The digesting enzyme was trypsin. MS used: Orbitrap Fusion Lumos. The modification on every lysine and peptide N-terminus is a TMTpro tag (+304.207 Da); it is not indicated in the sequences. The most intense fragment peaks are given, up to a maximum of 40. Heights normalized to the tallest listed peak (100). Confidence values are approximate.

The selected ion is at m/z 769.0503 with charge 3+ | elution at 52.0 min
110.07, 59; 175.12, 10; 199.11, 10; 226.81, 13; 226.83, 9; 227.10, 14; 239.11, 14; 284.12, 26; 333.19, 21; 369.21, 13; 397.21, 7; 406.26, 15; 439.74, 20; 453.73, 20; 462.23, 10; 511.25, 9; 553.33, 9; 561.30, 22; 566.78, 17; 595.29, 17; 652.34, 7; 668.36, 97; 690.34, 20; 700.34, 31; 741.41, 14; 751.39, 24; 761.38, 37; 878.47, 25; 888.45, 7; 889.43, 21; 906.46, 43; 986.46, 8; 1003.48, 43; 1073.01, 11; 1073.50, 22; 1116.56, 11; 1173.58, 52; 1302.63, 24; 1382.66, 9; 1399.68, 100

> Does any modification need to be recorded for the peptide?
Negative.

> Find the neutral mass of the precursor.
Taking the proton mass 1.00728 off the m/z and then multiplying by 3 gives 2304.129 Da.

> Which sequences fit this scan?
TFDTHPEGLNQAEVESAR (99%)

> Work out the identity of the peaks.
110.07 is imm H; 175.12 is y1; 199.11 is internal PE-CO; 227.10 is internal PE; 239.11 is internal TH; 284.12 is internal PEG; 333.19 is y3; 397.21 is internal PEGL; 406.26 is b1; 453.73 is b5++; 462.23 is y4; 511.25 is internal PEGLN; 553.33 is b2; 561.30 is y5; 566.78 is b7++; 595.29 is b8++; 668.36 is b3; 690.34 is y6; 700.34 is y13++; 751.39 is b4-H2O; 761.38 is y7; 878.47 is a5; 888.45 is b5-H2O; 889.43 is y8; 906.46 is b5; 986.46 is y9-NH3; 1003.48 is y9; 1116.56 is y10; 1173.58 is y11; 1302.63 is y12; 1382.66 is y13-NH3; 1399.68 is y13

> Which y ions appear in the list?
y1, y3, y4, y5, y6, y7, y8, y9, y10, y11, y12 and y13.

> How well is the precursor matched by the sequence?
Referenced to the computed m/z of 769.0508, the error is -0.7 ppm.

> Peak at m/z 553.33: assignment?
The m/z 553.33 peak is b2, meaning the first 2 residues (TF), charge 1+.

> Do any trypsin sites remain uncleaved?
None.